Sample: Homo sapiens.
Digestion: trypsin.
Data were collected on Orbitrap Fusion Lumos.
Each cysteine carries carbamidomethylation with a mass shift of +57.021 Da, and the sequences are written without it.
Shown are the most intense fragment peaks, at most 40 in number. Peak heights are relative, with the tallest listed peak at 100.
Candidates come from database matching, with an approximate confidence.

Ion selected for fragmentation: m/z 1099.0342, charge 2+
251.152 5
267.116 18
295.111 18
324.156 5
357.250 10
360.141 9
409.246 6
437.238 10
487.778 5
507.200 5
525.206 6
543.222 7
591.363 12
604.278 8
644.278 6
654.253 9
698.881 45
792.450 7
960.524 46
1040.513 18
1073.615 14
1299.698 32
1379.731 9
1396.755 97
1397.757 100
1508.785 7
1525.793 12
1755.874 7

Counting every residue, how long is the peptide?
Number of residues: 19.

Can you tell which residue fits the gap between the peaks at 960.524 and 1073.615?
A difference of 113.091 is observed; it matches leucine or isoleucine (L/I), residue mass 113.084.

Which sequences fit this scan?
MYFTEEPPELPANSPHPLK (99%)

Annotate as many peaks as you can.
267.116 (a2), 295.111 (b2), 324.156 (int(EPP)), 357.250 (y3), 360.141 (int(TEE)), 437.238 (int(PPEL)), 525.206 (b4-H2O), 543.222 (b4), 591.363 (y5), 604.278 (int(PANSPH)), 654.253 (b5-H2O), 698.881 (y13++), 792.450 (y7), 960.524 (y9), 1073.615 (y10), 1299.698 (y12), 1379.731 (y13-NH3), 1396.755 (y13), 1397.757 (y13 iso1), 1508.785 (y14-NH3), 1525.793 (y14), 1755.874 (y16)

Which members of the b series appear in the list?
b2 and b4.

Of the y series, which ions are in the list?
y3, y5, y7, y9, y10, y12, y13, y14 and y16.

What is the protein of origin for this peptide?
H(+)/Cl(-) exchange transporter 4 (CLCN4, P51793), residues 674 to 692.